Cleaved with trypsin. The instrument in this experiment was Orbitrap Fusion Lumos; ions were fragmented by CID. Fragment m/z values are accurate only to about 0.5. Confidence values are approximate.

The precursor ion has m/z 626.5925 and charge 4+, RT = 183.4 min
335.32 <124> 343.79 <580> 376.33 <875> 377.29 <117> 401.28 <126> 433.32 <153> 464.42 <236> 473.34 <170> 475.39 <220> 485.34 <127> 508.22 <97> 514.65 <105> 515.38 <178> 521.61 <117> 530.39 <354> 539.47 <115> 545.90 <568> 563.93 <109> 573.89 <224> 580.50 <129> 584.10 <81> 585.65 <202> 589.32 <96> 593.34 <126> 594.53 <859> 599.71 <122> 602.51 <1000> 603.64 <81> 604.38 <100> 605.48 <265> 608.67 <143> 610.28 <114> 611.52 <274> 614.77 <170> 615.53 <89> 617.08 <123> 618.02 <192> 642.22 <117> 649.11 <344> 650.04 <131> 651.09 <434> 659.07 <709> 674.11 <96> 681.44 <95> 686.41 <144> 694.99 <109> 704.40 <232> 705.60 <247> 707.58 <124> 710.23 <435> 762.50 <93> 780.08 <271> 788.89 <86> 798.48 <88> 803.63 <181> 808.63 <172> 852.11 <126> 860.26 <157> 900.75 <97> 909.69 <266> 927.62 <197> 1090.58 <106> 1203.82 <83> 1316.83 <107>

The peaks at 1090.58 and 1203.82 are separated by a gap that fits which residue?
The gap equals 113.24 and corresponds to leucine or isoleucine (L/I), which has a residue mass of 113.08.

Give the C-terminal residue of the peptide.
K = lysine.

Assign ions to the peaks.
| m/z | ion |
|---|---|
| 343.79 | y4++ |
| 376.33 | y1 |
| 377.29 | y1 isotope |
| 473.34 | y7++ |
| 475.39 | y2 |
| 515.38 | b3 |
| 530.39 | y8++ |
| 545.90 | b8++ |
| 589.32 | y3 |
| 594.53 | y9++ |
| 602.51 | b9++ |
| 651.09 | y10++ |
| 659.07 | b10++ |
| 681.44 | b5-H2O |
| 686.41 | y4 |
| 707.58 | y11++ |
| 780.08 | b12++ or y12-H2O++ |
| 788.89 | y12++ |
| 798.48 | b6 |
| 808.63 | b13++ |
| 852.11 | b14++ |
| 900.75 | b15-H2O++ |
| 909.69 | b15++ or b7-H2O |
| 927.62 | b7 |
| 1090.58 | b8 |
| 1203.82 | b9 |
| 1316.83 | b10 |

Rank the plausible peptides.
{"[+229.1629]-GDIPSVEYLLQNGSDPNVK[+229.1629]": 0.99}

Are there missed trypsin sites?
There are none.

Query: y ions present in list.
y1, y2, y3, y4, y7, y8, y9, y10, y11 and y12.

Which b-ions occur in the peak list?
b3, b6, b7, b8, b9, b10, b13 and b14.

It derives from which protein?
BRCA1-associated RING domain protein 1 (BARD1, Q99728), residues 439 to 457.